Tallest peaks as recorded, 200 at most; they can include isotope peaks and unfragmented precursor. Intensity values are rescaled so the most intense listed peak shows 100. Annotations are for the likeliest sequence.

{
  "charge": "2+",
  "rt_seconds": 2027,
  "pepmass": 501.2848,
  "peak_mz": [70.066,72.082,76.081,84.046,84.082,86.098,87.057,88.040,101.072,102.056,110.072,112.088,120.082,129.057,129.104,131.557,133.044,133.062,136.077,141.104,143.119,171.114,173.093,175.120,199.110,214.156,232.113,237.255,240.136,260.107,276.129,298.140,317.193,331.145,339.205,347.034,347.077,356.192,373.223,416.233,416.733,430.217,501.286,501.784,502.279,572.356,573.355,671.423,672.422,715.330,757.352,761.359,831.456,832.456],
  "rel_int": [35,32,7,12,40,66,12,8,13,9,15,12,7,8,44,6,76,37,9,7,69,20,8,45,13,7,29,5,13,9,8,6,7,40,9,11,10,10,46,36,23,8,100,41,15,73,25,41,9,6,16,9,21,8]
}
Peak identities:
y1 +R	175.12
y3 +PT	373.22
y5 +AK	572.36
y6 +V	671.42
y7 +C(cam)	831.46
y7^2	416.23
b2 +GL	171.11
b3 +C(cam)	331.15
b4 +V	430.22
y3-NH3	356.19
a2	143.12
prec^2	501.29
internal PT	199.11
internal C(cam)V-CO	232.11
internal C(cam)V	260.11
imm. P	70.07
imm. V	72.08
imm. K-NH3	84.08
imm. L/I	86.10
imm. R-NH3	112.09
imm. C(cam)	133.04
y7^2+i	416.73
prec^2+i	501.78
y5+i	573.36
y6+i	672.42
y7+i	832.46
Best candidate: GLC(cam)VAKPTR
Confidence in the match: 99%
Modifications: carbamidomethylation on C3 | Mass error: +6.2 ppm | Backbone bonds with an ion: 5 of 8 | Residues the ladder does not order: G1-L2, A5-K6, P7-T8

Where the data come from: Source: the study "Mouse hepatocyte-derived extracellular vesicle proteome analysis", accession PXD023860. Taxon: Mus musculus. Experimental condition: strain: AML12; material: extracellular vesicles from hepatocyte conditioned medium; genotype: wild type; medium: serum-free medium; time: 48 h conditioning; extract: ultracentrifugation EV pellet. The enzyme used for digestion was trypsin. Source instrument: Q Exactive.